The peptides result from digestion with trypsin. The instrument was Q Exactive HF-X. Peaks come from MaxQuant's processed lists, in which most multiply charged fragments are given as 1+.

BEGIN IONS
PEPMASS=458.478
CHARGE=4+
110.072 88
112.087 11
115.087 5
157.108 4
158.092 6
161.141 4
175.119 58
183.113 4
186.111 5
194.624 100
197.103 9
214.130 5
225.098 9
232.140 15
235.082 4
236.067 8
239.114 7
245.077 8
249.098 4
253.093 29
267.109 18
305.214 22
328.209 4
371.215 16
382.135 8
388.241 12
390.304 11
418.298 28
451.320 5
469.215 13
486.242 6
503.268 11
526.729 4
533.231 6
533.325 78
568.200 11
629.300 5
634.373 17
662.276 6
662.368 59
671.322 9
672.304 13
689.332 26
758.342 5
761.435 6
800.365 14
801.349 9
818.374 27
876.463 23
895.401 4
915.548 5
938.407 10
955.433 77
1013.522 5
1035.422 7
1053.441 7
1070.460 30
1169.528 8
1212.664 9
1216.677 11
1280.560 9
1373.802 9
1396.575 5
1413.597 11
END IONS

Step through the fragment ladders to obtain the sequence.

The precursor has m/z 458.478 and charge 4+, which gives a neutral mass of 1829.883 Da.

y series, C-terminal residue first, counted from water plus a proton (19.018):
y1 175.119: +156.101 = R
y3 388.241: +213.122 = maybe G + R, or N + V; order not shown
y4 503.268: +115.027 = D
y? 689.332: +186.064 = maybe W, or A + D, or E + G; order not shown
y? 818.374: +129.042 = E
y? 955.433: +137.059 = H
y? 1070.460: +115.027 = D
y? 1169.528: +99.068 = V
y? 1413.597: +244.069 = maybe D + E, or M(+15.99) + P; order not shown
Gap from the last y ion to MH+: 417.29 = L/I with the terminal +304.21

b series, N-terminal end first, starting from the mass of a proton (1.007):
b1 418.298: +417.291 = L/I with the terminal +304.21
b2 533.325: +115.027 = D
b3 662.368: +129.043 = E
b4 761.435: +99.067 = V
b5 876.463: +115.028 = D
b6 1013.522: +137.059 = H

That gives [+304.2071]-LDEVDHE[186.064]D[213.122]R; these steps do not settle the rest. Each L may be isoleucine.

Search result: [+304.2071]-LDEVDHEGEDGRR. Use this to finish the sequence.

Gap 186.064 -> GE (186.064)
Gap 213.122 -> GR (213.123)
The whole peptide comes to 1829.883 Da, against 1829.883 measured.

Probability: 99%
Peak identities: immonium H = 110.072, immonium R-NH3 = 112.087, y1-H2O = 157.108, y1-NH3 = 158.092, y1 = 175.119, y3-NH3++ = 186.111, y3++ = 194.624, int. GR = 214.130, int. DH-CO = 225.098, int. HE-CO = 239.114, int. DE = 245.077, int. HE-H2O = 249.098, int. DH = 253.093, int. HE = 267.109, intact tag = 305.214, y3-NH3 = 371.215, int. DHE = 382.135, y3 = 388.241, a1 = 390.304, b1 = 418.298, y8-H2O++ = 469.215, y4-NH3 = 486.242, y4 = 503.268, y9-H2O++ = 526.729, b2 = 533.325, a3 = 634.373, b3 = 662.368, y6-H2O = 671.322, y6-NH3 = 672.304, y6 = 689.332, b4 = 761.435, y7-H2O = 800.365, y7-NH3 = 801.349, y7 = 818.374, b5 = 876.463, y8-NH3 = 938.407, y8 = 955.433, b6 = 1013.522, y9-NH3 = 1053.441, y9 = 1070.460, y10 = 1169.528, y11-H2O = 1280.560, y12-NH3 = 1396.575, y12 = 1413.597